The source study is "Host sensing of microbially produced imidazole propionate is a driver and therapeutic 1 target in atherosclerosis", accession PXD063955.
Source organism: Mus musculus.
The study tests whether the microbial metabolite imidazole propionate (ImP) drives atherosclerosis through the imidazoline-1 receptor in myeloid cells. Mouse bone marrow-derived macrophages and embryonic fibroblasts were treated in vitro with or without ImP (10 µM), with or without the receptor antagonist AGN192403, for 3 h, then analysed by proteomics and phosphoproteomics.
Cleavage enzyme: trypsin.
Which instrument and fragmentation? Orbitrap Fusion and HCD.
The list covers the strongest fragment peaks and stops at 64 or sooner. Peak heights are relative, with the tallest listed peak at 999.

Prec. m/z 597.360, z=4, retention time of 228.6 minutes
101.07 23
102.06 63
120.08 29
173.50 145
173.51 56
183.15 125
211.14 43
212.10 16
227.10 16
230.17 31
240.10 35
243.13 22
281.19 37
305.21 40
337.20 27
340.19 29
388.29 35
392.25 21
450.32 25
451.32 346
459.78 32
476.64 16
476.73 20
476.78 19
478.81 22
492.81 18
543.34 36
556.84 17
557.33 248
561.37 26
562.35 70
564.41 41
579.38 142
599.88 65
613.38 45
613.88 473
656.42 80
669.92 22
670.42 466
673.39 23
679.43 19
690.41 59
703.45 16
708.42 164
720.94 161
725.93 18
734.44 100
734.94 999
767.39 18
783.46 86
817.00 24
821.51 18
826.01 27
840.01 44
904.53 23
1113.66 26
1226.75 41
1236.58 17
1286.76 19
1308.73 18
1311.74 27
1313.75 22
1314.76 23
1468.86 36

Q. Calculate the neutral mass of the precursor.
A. 2385.411 Da, from (m/z − 1.00728) × 4.

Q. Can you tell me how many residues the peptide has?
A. A total of 15 residues.

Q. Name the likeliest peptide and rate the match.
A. [TMTpro]-EIRPALELLEPIEQK[TMTpro]
Chance of being right: 0.99

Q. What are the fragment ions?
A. b10++ at 734.94 | b8++ at 613.88 | b9++ at 670.42 | y1 at 451.32 | b7++ at 557.33 | y3 at 708.42 | y2 at 579.38 | int PI-CO at 183.15 | b11++ at 783.46 | y2-NH3 at 562.35 | immonium E at 102.06 | y3-H2O at 690.41 | b12++ at 840.01 | int PI at 211.14 | b8 at 1226.75 | cleaved tag at 305.21 | b10 at 1468.86 | y5++ at 459.78 | int LEP at 340.19 | b7 at 1113.66 | y2-H2O at 561.37 | b13++ at 904.53 | immonium Q at 101.07 | int LE at 243.13 | y4 at 821.51 | b10-H2O++ at 725.93 | b6++ at 492.81 | int EP at 227.10 | b3 at 703.45

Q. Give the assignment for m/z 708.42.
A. m/z 708.42 is y3: the last 3 residues (EQK), charge 1+.